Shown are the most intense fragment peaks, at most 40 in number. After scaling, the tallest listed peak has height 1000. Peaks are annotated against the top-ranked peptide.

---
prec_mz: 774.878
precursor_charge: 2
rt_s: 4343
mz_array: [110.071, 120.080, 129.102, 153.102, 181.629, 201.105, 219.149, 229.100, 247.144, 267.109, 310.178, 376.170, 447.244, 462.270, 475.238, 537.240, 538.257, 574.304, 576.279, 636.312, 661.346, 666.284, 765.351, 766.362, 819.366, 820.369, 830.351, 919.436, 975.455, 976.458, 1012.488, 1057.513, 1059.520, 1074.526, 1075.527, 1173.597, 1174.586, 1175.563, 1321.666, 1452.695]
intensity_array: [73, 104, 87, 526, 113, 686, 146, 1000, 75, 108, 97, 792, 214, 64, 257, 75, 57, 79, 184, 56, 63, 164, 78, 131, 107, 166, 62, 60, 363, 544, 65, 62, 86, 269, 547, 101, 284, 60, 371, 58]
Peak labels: y2 at 310.18, y4 at 576.28, y6 at 819.37, y8 at 975.46, y9 at 1074.53, y10 at 1173.60, b2 at 229.10, b3 at 376.17, b4 at 475.24, b5 at 574.30, y1-H2O at 129.10, a2 at 201.11, a4 at 447.24, parent-NH3(2+) at 766.36, int. FV-CO at 219.15, int. FV at 247.14, int. EH at 267.11, imm. H at 110.07, imm. F at 120.08
Peptide: PMFVVGVNEHEYK
Est. probability: 0.98
Theoretical neutral mass: 1547.7442 Da | Cleavage: one end was not made by the enzyme

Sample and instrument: Sample origin: Arabidopsis thaliana. Sample details: genotype: DCS3 overexpression (HA tag); treatment: immunoprecipitation bait DCS3 (HA tag). Cleavage enzyme: trypsin. For these measurements the instrument was Orbitrap Fusion and fragmentation was done by HCD.